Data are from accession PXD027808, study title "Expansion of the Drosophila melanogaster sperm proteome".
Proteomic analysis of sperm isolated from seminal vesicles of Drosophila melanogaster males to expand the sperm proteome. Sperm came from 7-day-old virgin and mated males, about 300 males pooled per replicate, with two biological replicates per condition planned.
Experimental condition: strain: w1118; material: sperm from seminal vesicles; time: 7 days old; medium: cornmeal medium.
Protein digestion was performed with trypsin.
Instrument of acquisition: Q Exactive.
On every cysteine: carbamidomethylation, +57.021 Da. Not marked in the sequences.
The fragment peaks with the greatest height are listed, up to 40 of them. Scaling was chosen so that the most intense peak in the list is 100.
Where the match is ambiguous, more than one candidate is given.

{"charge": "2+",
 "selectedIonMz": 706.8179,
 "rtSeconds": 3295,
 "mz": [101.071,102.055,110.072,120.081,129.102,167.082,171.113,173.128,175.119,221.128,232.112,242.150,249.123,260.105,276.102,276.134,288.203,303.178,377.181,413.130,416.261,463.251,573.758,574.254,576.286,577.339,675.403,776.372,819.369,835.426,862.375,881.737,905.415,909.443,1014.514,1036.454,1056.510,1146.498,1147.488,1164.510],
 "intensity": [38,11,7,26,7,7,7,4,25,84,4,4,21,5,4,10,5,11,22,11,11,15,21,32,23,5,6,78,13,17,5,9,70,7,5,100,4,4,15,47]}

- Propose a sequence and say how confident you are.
  TFQMEAECLQR 0.99

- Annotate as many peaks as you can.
  175.119 y1
303.178 y2
416.261 y3
776.372 y6
905.415 y7
1036.454 y8
1164.510 y9
249.123 b2
377.181 b3
1146.498 y9-H2O
1147.488 y9-NH3
573.758 y9-H2O(2+)
221.128 a2
232.112 int(QM-CO)
242.150 int(LQ)
260.105 int(QM)
276.134 int(FQ)
101.071 imm(Q)
102.055 imm(E)
120.081 imm(F)